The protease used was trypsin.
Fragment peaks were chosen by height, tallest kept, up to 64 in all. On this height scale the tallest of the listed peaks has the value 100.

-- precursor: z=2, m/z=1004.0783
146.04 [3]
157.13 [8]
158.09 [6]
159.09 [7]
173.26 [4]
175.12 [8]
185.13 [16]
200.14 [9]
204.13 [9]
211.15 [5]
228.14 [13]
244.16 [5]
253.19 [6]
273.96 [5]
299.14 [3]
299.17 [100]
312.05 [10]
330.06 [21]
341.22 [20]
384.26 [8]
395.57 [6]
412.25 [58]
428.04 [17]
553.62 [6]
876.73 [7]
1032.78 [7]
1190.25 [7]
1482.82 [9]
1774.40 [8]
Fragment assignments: a2 at 157.13, b2 at 185.13, IN-CO internal at 200.14, y2 at 204.13, LP internal at 211.15, IN internal at 228.14, b3 at 299.17, INL internal at 341.22, a4 at 384.26, b4 at 412.25, y13 at 1482.82
Candidate sequences:
1) AINLLPTEIEQLQQLVGK (very likely, 90%)
Elemental formula: C90H155N23O28 | Backbone bonds with an ion: 5 of 17 | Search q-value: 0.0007 | Residues the ladder does not order: A1-I2, P6-V16, G17-K18